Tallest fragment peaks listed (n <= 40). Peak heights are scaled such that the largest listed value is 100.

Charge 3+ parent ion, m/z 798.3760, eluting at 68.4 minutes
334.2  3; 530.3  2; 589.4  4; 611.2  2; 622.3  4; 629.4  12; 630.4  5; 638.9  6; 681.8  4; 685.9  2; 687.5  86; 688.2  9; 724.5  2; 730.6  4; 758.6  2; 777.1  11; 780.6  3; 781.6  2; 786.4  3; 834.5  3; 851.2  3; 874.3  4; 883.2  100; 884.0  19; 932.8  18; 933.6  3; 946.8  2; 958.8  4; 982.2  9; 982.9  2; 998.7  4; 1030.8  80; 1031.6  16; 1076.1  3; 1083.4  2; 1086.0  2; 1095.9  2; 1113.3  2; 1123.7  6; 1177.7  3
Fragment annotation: 1177.7: y9, 638.9: y10 2+, 777.1: y12 2+, 834.5: y13 2+, 883.2: y14 2+, 932.8: y15 2+, 982.2: y16 2+, 1030.8: y17 2+, 687.5: y17 3+, 1123.7: y19 2+, 334.2: b3, 530.3: b5, 629.4: b6, 611.2: b6-H2O, 630.4: b6 iso1
Proposed sequence: FGEPVVPDFEVPYHTDIM(ox)ER
Conf.: confident, 99%
Elemental formula: C109H157N25O34S; Calculated mass: 2392.1045 Da; Precursor mass error: +0.7 ppm; Share of listed intensity explained: 77%; Bond coverage: 9 of 19

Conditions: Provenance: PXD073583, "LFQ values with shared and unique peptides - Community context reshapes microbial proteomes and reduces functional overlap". Sample conditions: medium: YCFA medium. The sample was digested using trypsin. The fragmentation method was CID. MS2 resolution: low (0.5 m/z tolerance).